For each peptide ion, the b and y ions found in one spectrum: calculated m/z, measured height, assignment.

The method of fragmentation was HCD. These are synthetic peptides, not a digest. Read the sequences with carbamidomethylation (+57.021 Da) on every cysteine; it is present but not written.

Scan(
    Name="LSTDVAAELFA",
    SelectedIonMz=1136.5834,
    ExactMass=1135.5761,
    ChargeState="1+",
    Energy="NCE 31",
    peakList=[(787.383, 100.0, "b8"), (587.304, 81.0, "b6"), (417.198, 69.0, "b4"), (658.341, 47.0, "b7"), (516.266, 46.0, "b5"), (900.467, 33.0, "b9"), (201.123, 19.0, "b2"), (237.123, 17.0, "y2"), (350.207, 7.0, "y3")]
)

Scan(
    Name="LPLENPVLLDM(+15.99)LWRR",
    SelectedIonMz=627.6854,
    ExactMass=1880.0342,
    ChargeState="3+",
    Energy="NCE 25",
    peakList=[(835.956, 100.0, "y13^2+"), (779.414, 63.0, "y12^2+"), (884.482, 59.3, "y14^2+"), (211.144, 37.0, "b2"), (714.893, 37.0, "y11^2+"), (657.871, 33.3, "y10^2+"), (324.228, 7.4, "b3"), (389.213, 7.4, "y5^2+"), (453.271, 7.4, "b4"), (567.314, 7.4, "b5")]
)

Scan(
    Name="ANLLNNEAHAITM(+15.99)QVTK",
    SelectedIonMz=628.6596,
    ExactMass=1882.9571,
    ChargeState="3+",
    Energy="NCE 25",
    peakList=[(736.862, 100.0, "y13^2+"), (793.404, 91.0, "y14^2+"), (849.946, 51.0, "y15^2+"), (186.087, 48.0, "b2"), (299.171, 26.0, "b3"), (679.840, 13.0, "y12^2+"), (723.371, 7.0, "y6"), (907.492, 5.0, "y8"), (412.255, 4.0, "b4"), (558.298, 4.0, "y10^2+"), (622.819, 4.0, "y11^2+"), (147.113, 3.0, "y1"), (248.160, 3.0, "y2"), (522.779, 3.0, "y9^2+"), (836.455, 3.0, "y7"), (906.967, 3.0, "y16^2+"), (1044.551, 2.0, "y9"), (1115.588, 2.0, "y10"), (526.298, 1.0, "b5")]
)

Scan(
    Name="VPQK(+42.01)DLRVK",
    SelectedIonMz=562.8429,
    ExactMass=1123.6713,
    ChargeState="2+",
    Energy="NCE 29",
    peakList=[(513.309, 100.0, "y8^2+"), (515.366, 9.0, "y4"), (928.557, 8.0, "y7"), (800.499, 7.0, "y6"), (464.782, 5.0, "y7^2+"), (610.320, 4.0, "b5"), (630.393, 4.0, "y5"), (440.256, 3.0, "b7^2+"), (1025.610, 3.0, "y8"), (147.113, 2.0, "y1"), (197.128, 2.0, "b2"), (246.181, 1.0, "y2"), (402.282, 1.0, "y3"), (489.790, 1.0, "b8^2+"), (495.293, 1.0, "b4"), (879.505, 1.0, "b7")]
)

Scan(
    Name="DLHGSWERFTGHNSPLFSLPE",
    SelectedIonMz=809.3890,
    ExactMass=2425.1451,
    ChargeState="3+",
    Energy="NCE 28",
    peakList=[(245.113, 100.0, "y2"), (1091.527, 15.0, "b19^2+"), (1034.985, 14.0, "b18^2+"), (812.866, 11.0, "b14^2+"), (917.935, 10.0, "b16^2+"), (991.469, 10.0, "b17^2+"), (148.060, 4.0, "y1"), (358.197, 3.0, "y3"), (366.177, 3.0, "b3"), (769.350, 3.0, "b13^2+"), (229.118, 2.0, "b2"), (861.393, 2.0, "b15^2+")]
)

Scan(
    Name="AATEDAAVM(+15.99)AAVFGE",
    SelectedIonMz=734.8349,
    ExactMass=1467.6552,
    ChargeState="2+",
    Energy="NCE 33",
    peakList=[(205.082, 100.0, "y2"), (148.060, 84.0, "y1"), (352.150, 84.0, "y3"), (947.414, 33.0, "b10"), (1018.451, 33.0, "b11"), (876.377, 28.0, "b9"), (630.273, 27.0, "b7"), (729.341, 23.0, "b8"), (143.081, 17.0, "b2"), (451.219, 12.0, "y4"), (488.199, 12.0, "b5"), (244.129, 6.0, "b3"), (1117.519, 5.0, "b12")]
)

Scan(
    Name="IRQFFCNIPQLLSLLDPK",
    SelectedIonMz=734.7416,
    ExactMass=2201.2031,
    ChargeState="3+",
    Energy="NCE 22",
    peakList=[(1123.672, 100.0, "y10"), (562.340, 95.4, "y10^2+"), (540.276, 53.9, "b8^2+"), (1079.546, 49.2, "b8"), (483.734, 32.3, "b7^2+"), (966.461, 32.3, "b7"), (244.166, 24.6, "y2"), (672.393, 15.4, "y6"), (709.374, 15.4, "b11^2+"), (785.477, 15.4, "y7"), (652.832, 10.8, "b10^2+"), (898.561, 9.2, "y8"), (359.193, 7.7, "y3"), (692.388, 7.7, "b5"), (765.916, 7.7, "b12^2+"), (1176.598, 7.7, "b9"), (980.030, 6.2, "b16^2+"), (426.713, 4.6, "b6^2+"), (472.277, 4.6, "y4"), (545.319, 4.6, "b4"), (585.361, 4.6, "y5"), (852.419, 4.6, "b6"), (1026.619, 4.6, "y9"), (588.803, 3.1, "b9^2+"), (618.882, 3.1, "y11^2+"), (809.432, 3.1, "b13^2+"), (922.516, 3.1, "b15^2+"), (147.113, 1.5, "y1"), (829.453, 1.5, "y14^2+"), (865.974, 1.5, "b14^2+")]
)

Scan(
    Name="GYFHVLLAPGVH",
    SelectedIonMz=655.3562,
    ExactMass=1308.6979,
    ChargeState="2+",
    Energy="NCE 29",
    peakList=[(156.077, 100.0, "y1"), (409.219, 93.0, "y4"), (706.425, 45.0, "y7"), (505.219, 42.0, "b4"), (604.288, 42.0, "b5"), (901.493, 40.0, "b8"), (471.780, 37.0, "y9^2+"), (480.257, 28.0, "y5"), (717.372, 27.0, "b6"), (805.493, 27.0, "y8"), (830.456, 23.0, "b7"), (593.341, 18.0, "y6")]
)

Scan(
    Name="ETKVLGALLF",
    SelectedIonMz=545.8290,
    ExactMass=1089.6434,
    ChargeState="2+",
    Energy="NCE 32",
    peakList=[(166.086, 100.0, "y1"), (812.488, 89.0, "b8"), (279.170, 76.0, "y2"), (699.404, 45.0, "b7"), (458.261, 13.0, "b4"), (571.345, 10.0, "b5"), (925.572, 9.0, "b9")]
)

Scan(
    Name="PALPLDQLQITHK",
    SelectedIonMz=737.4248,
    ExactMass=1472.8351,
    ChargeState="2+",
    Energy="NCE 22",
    peakList=[(596.838, 100.0, "y10^2+"), (282.181, 87.5, "b3"), (1192.668, 75.0, "y10"), (169.097, 62.5, "b2"), (653.380, 62.5, "y11^2+"), (607.345, 12.5, "b6")]
)